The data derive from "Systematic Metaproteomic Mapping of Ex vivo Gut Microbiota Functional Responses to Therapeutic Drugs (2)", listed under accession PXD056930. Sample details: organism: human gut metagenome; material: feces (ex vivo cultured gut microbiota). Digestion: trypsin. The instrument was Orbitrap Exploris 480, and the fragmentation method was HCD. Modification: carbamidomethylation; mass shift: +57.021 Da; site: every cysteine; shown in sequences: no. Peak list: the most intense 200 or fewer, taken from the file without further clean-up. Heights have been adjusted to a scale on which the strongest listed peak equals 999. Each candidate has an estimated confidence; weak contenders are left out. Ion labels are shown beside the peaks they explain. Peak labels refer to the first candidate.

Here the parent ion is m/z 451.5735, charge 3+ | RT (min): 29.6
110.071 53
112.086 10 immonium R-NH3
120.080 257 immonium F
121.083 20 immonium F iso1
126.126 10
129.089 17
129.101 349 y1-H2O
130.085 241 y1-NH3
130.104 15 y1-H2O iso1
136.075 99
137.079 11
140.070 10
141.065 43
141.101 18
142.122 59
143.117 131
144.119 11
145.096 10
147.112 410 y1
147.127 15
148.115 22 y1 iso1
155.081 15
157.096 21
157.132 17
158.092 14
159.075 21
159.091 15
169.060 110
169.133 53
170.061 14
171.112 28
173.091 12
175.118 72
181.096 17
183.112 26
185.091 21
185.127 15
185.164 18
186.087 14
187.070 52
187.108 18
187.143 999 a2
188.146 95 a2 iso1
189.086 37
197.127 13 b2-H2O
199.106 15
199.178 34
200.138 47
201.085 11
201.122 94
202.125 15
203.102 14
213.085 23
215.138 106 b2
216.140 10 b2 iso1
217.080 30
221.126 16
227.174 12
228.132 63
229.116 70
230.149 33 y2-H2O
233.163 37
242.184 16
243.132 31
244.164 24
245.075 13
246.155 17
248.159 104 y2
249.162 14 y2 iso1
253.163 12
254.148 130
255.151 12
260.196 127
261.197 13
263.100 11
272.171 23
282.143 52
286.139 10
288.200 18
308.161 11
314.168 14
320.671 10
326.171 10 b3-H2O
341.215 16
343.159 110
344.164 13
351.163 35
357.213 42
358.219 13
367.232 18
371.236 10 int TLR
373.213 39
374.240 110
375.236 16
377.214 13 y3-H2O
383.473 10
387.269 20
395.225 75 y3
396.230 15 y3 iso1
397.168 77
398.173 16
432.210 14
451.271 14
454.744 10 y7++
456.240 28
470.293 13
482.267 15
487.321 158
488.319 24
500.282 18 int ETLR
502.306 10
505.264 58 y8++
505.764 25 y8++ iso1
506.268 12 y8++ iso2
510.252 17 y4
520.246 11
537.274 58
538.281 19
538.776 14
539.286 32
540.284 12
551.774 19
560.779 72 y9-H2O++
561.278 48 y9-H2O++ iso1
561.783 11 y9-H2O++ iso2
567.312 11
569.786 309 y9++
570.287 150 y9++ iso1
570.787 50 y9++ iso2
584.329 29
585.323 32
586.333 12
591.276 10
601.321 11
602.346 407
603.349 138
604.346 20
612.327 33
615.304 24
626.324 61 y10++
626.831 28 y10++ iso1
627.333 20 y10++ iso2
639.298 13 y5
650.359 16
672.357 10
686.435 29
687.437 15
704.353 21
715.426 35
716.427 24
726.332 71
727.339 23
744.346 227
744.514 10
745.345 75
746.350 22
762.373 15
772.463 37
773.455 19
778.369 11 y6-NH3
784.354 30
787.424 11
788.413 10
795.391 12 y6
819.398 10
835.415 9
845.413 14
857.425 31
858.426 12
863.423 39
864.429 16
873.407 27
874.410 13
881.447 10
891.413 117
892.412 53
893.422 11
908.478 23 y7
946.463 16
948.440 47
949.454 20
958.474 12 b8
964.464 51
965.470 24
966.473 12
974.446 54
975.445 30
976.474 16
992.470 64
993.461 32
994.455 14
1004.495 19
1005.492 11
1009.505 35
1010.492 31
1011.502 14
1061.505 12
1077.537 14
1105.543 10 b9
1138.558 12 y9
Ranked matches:
  TIETLREDFTK (confidence 0.99)
Monoisotopic mass: 1351.6983 Da; Explained intensity: 41%; Backbone bonds with an ion: 10 of 10; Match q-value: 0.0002; Stretches of unproven order: none